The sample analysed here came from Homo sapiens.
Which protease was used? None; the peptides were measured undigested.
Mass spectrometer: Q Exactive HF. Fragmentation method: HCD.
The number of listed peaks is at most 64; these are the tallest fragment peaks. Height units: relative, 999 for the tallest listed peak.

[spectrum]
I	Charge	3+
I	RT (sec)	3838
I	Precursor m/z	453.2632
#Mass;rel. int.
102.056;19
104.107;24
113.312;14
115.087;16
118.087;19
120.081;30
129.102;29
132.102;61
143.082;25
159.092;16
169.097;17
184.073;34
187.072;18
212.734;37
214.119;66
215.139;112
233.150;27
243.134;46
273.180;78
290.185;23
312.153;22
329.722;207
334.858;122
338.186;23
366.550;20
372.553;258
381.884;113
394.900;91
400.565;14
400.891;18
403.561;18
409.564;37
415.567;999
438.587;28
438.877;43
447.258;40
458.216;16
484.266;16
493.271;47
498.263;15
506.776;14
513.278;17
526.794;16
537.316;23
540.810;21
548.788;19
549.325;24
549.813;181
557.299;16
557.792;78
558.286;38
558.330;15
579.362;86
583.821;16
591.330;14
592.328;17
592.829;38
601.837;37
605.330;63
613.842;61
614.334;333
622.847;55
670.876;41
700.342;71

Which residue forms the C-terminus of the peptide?
L/I, leucine or isoleucine.

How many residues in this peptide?
It contains 10 residues.

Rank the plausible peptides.
IEWRDRRITL, 99%

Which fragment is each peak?
415.567 y(9)+++, 614.334 y(9)-NH3++, 372.553 y(8)+++, 329.722 y(5)++, 549.813 y(8)-NH3++, 215.139 a(2), 700.342 b(5), 605.330 b(9)-NH3++, 613.842 b(9)++, 132.102 y(1), 622.847 y(9)++, 243.134 b(2), 447.258 p-H2O+++, 233.150 y(2), 549.325 y(8)-H2O++, 102.056 imm. E, 159.092 imm. W, 458.216 internal-WRD, 558.330 y(8)++, 498.263 b(7)-NH3++, 506.776 b(7)++